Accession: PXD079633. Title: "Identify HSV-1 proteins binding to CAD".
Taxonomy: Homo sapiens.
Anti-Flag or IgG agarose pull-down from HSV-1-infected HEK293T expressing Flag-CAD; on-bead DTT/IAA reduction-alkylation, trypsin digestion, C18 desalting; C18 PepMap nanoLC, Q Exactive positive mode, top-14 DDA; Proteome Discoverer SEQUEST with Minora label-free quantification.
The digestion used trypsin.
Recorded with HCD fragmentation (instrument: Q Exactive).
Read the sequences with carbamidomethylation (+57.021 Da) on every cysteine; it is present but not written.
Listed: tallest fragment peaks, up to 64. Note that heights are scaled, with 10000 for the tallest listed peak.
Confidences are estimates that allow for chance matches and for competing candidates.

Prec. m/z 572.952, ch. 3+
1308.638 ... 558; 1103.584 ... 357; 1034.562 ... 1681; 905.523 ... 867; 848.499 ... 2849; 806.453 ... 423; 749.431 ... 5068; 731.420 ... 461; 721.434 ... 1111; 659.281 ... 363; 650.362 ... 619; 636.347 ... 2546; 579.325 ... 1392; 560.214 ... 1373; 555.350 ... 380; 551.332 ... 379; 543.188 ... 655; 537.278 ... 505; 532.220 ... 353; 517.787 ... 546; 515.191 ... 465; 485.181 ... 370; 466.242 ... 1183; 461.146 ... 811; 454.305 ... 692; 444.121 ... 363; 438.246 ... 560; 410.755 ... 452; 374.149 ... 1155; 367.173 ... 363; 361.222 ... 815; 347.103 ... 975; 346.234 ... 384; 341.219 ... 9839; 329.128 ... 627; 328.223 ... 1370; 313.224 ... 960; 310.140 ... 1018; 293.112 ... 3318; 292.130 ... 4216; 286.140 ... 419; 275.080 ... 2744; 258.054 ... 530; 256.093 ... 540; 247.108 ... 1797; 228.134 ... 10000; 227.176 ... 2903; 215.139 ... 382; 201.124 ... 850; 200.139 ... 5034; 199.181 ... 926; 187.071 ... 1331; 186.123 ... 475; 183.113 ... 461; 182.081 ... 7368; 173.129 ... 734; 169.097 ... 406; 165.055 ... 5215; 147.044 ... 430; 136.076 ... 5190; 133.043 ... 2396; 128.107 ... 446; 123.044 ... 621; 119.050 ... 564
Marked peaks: y1 at 182.081; y2 at 310.140; b2 at 201.124; b4 at 466.242; b5 at 579.325; b6 at 636.347; b7 at 749.431; b8 at 848.499; b9 at 905.523; b10 at 1034.562; b10++ at 517.787; b12 at 1308.638; y2-H2O at 292.130; y2-NH3 at 293.112; b2-H2O at 183.113; b7-H2O at 731.420; a2 at 173.129; a4 at 438.246; a5 at 551.332; a7 at 721.434; int VGE at 286.140; int GEC at 347.103; int TQH at 367.173; int CNV at 374.149; int GECN at 461.146; C(cam) immonium at 133.043; Y immonium at 136.076
Likeliest peptide: VTQHLGIVGECNVQY
Estimated confidence: 0.99
Close rivals: none
Modifications: only the fixed ones | Monoisotopic mass: 1715.8301 Da | Matched intensity: 47% | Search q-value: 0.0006 | Protein match: Multifunctional protein CAD (CAD, P27708) | Precursor neutral mass: 1715.834 Da | Termini: one end was not made by the enzyme | Order not fixed by the main ion series: V1-T2, Q3-H4, C11-N12